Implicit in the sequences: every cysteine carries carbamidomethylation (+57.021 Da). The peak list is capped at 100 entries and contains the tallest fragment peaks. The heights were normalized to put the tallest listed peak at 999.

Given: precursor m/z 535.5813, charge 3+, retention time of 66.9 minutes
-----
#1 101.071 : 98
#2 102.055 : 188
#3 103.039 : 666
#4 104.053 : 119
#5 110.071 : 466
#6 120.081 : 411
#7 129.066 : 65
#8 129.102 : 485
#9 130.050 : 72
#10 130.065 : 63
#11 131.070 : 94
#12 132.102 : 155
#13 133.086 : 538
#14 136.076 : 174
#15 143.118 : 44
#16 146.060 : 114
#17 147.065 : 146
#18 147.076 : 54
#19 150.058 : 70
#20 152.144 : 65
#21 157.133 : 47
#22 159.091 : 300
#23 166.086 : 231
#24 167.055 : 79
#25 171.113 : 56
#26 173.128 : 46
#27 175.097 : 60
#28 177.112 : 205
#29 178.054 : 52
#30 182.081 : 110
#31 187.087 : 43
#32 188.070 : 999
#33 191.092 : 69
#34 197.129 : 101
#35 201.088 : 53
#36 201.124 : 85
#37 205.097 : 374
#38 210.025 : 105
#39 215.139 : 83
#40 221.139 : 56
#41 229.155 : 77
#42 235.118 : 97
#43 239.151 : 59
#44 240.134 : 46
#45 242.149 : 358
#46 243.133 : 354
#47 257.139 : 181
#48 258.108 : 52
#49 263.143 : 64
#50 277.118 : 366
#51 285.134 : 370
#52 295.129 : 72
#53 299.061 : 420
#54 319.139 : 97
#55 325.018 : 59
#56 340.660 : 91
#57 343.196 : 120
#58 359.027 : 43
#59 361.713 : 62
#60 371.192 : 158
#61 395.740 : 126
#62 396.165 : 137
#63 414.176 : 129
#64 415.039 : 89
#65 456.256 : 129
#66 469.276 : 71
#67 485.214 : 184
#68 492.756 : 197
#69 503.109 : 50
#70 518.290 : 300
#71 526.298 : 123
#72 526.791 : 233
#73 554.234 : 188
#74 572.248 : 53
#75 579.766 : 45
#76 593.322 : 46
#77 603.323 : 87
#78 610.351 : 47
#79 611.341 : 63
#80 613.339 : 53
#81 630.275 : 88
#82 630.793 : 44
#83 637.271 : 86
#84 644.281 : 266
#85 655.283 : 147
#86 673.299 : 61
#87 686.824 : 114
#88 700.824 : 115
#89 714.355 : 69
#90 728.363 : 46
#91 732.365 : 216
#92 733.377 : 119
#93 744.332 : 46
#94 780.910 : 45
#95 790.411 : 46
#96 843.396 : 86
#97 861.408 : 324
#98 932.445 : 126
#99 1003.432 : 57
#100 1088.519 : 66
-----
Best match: HFEASTAEERELW [confident, 99%]
PTMs: none
Formula: C71H101N19O24
Precursor error: -2.9 ppm
Share of listed intensity explained: 31%
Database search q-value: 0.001
Protein: Arf-GAP with GTPase, ANK repeat and PH domain-containing protein 3 (AGAP3, Q96P47)
Observed mass: 1603.722 Da
Stretches of unproven order: H1-F2
Peaks accounted for: E immonium (102.06), H immonium (110.07), F immonium (120.08), W immonium (159.09), y1-H2O (187.09), y1 (205.10), a2 (257.14), b2 (285.13), b3-H2O (396.17), b3 (414.18), b4 (485.21), b5-H2O (554.23), b5 (572.25), b10²⁺ (579.77), y4 (603.32), b11²⁺ (644.28), b6-H2O (655.28), b6 (673.30), b12²⁺ (700.82), y5-H2O (714.36), y5 (732.37), b7 (744.33), y6-H2O (843.40), y6 (861.41), y7 (932.45)

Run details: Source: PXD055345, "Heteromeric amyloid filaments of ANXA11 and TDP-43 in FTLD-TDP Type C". In terms of species, the sample is from Homo sapiens. Conditions of this sample: material: prefrontal cortex, sarkosyl-insoluble filament extract; clinical group: FTLD-TDP type C; extract: sarkosyl-insoluble, chymotrypsin digest; fraction: 1. Enzymatic digestion was performed using chymotrypsin. Peptides were fragmented with HCD and the spectra were recorded on Q Exactive Plus.